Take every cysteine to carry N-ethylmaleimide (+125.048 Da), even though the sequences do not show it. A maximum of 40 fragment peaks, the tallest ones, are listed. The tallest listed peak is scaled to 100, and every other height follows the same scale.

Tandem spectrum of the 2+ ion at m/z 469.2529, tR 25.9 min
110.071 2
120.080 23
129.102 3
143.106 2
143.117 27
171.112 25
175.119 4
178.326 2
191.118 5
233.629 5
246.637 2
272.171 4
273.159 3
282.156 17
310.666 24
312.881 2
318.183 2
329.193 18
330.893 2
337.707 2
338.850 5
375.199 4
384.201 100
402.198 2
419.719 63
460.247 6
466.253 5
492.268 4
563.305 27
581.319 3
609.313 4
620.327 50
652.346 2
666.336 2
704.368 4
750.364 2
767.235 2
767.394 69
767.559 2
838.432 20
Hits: {"VAFGPHGPR": 0.99}
Mods: none
Elemental formula: C43H64N14O10
Monoisotopic mass: 936.4930 Da
Precursor mass error: -1.9 ppm
Bonds covered: 8 of 8
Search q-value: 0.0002
Neutral mass: 936.491 Da
Order not fixed by the main ion series: none
Labelled peaks:
- 110.071: imm(H)
- 120.080: imm(F)
- 143.117: a2
- 171.112: b2
- 175.119: y1
- 233.629: y4++
- 272.171: y2
- 282.156: y5++
- 310.666: y6++
- 318.183: b3
- 329.193: y3
- 375.199: b4
- 384.201: y7++
- 419.719: y8++
- 460.247: p-H2O++
- 466.253: y4
- 563.305: y5
- 581.319: a6
- 609.313: b6
- 620.327: y6
- 666.336: b7
- 750.364: y7-NH3
- 767.394: y7
- 838.432: y8

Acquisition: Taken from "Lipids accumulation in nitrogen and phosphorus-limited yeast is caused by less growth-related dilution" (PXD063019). Species in the dataset: Yarrowia lipolytica and Rhodotorula toruloides. Sample conditions: strain: IFO0880; material: cells; method: label-free data-dependent acquisition, Orbitrap Fusion Lumos. The enzyme used for digestion was trypsin. The experiment used HCD for fragmentation.